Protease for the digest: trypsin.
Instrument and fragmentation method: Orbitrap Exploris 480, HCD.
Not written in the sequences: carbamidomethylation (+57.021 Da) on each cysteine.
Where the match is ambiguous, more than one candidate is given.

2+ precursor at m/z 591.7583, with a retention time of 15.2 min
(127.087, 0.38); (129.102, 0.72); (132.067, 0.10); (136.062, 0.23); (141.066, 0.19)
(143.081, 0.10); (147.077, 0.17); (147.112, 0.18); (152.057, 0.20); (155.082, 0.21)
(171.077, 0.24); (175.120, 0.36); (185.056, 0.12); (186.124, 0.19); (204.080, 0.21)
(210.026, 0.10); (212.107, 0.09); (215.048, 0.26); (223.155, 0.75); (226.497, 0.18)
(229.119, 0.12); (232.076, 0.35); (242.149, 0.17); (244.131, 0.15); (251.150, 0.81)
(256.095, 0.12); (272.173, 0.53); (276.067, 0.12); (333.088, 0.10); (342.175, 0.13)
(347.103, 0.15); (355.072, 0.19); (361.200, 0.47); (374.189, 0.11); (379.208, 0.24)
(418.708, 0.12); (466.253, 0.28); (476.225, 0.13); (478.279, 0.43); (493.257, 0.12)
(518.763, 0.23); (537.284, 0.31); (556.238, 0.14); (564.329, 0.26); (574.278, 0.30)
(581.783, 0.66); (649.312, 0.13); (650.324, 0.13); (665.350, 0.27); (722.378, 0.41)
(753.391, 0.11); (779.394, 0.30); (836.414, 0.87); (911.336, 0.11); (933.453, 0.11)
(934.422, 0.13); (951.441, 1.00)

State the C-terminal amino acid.
R (arginine).

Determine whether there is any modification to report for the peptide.
None to report.

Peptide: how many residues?
It contains 13 residues.

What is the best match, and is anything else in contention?
ACDGGGGAAGHPR
Confidence: firm, 99%

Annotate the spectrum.
y11: 951.441
y10: 836.414
y2: 272.173
y8: 722.378
y1: 175.120
b2: 232.076
y5: 537.284
y9: 779.394
y4: 466.253
y7: 665.350
a2: 204.080
b3: 347.103
y12^2: 556.238
y11^2: 476.225
y11-NH3: 934.422
y10^2: 418.708
b11: 911.336
internal CDG: 333.088

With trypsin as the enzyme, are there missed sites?
The peptide contains none.

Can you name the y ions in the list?
y1, y2, y4, y5, y7, y8, y9, y10, y11 and y12.